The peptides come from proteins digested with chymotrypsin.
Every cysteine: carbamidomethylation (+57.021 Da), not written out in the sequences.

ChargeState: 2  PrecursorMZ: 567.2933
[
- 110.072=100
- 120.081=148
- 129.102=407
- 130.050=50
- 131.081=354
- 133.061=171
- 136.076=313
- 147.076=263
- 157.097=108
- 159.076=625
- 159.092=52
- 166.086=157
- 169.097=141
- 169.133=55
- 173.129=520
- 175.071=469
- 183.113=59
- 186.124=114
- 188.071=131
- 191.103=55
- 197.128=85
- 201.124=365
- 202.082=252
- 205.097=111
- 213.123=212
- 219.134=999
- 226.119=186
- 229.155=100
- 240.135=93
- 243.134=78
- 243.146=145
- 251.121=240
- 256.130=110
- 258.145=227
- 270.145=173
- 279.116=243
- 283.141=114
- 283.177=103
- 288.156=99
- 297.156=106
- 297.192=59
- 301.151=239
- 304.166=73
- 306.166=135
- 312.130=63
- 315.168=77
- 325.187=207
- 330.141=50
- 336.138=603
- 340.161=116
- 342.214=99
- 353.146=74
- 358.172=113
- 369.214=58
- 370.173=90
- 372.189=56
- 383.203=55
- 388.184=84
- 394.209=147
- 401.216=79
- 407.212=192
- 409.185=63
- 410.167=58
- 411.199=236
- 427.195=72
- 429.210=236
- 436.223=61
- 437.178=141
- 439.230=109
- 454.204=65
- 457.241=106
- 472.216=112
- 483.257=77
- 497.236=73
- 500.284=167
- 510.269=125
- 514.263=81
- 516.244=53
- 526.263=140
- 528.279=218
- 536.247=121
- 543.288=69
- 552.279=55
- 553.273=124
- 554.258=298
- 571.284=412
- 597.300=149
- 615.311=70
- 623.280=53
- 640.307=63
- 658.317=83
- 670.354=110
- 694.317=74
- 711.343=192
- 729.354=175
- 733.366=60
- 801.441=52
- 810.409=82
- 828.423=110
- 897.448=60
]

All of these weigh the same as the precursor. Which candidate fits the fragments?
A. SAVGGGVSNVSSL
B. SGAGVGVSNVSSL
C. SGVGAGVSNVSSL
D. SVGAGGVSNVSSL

A, i.e. SAVGGGVSNVSSL. How many b and y ions does each candidate match? 11 for A, 8 for B, 9 for C and 9 for D.

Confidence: secure, 99%
Marked peaks:
* 131.081 = a2
* 159.076 = b2
* 201.124 = y2-H2O
* 219.134 = y2
* 240.135 = b3-H2O
* 258.145 = b3
* 283.141 = VSN-H2O internal
* 288.156 = y3-H2O
* 297.156 = b4-H2O
* 301.151 = VSN internal
* 306.166 = y3
* 315.168 = b4
* 358.172 = GVSN internal
* 372.189 = b5
* 388.184 = SNVS internal
* 401.216 = a6
* 411.199 = b6-H2O
* 429.210 = b6
* 500.284 = a7
* 510.269 = b7-H2O
* 528.279 = b7
* 597.300 = b8-H2O
* 615.311 = b8
* 711.343 = b9-H2O
* 729.354 = b9
* 810.409 = b10-H2O
* 828.423 = b10
* 897.448 = b11-H2O